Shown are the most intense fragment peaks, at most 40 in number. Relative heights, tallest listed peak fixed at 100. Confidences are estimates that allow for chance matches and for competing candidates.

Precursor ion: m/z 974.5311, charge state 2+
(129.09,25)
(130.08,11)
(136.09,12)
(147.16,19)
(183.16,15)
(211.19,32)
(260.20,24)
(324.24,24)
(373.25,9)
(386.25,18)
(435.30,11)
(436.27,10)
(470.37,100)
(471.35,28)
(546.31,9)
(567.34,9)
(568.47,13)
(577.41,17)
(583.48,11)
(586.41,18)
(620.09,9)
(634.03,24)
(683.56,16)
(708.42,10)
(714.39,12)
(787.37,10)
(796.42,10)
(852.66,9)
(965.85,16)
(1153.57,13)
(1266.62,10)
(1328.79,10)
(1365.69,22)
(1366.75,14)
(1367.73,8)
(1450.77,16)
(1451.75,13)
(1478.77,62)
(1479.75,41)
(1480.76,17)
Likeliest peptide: EDRFQEFSNIVIPLIK (confidence 99%)
Mods: none
Elemental formula: C90H142N22O26
Share of listed intensity explained: 64%
Source protein: Proteasome adapter and scaffold protein ECM29 (ECPAS, Q5VYK3)
Protein's organism: Homo sapiens
Measured neutral mass: 1947.048 Da
Order not shown by the fragments: E1-D2, R3-N9, P13-L14
Interpreted peaks:
129.09 → y1-H2O
147.16 → y1
260.20 → y2
373.25 → a3 or y3
470.37 → y4
471.35 → y4 M+1
577.41 → b9^2+
583.48 → y5
634.03 → b10^2+
683.56 → b11^2+
787.37 → b6-H2O
852.66 → y14^2+
965.85 → precursor-H2O^2+
1153.57 → b9
1266.62 → b10
1365.69 → b11
1366.75 → b11 M+1
1450.77 → a12
1478.77 → b12
1479.75 → b12 M+1

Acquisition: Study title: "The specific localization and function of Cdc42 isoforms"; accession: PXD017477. Material from Homo sapiens was analysed. GFP-Trap pull-down from transfected HEK cell lysates, on-bead trypsin/LysC digestion, C18 StageTip desalting; nanoLC C18 50 cm, 100 min gradient, Orbitrap Fusion with HCD and ion-trap MS/MS; Sequest HT/Proteome Discoverer search results (.msf). The digesting enzyme was trypsin. Instrument: Orbitrap Fusion; fragmentation: HCD. Fragment masses are of low resolution, good to about 0.5 m/z.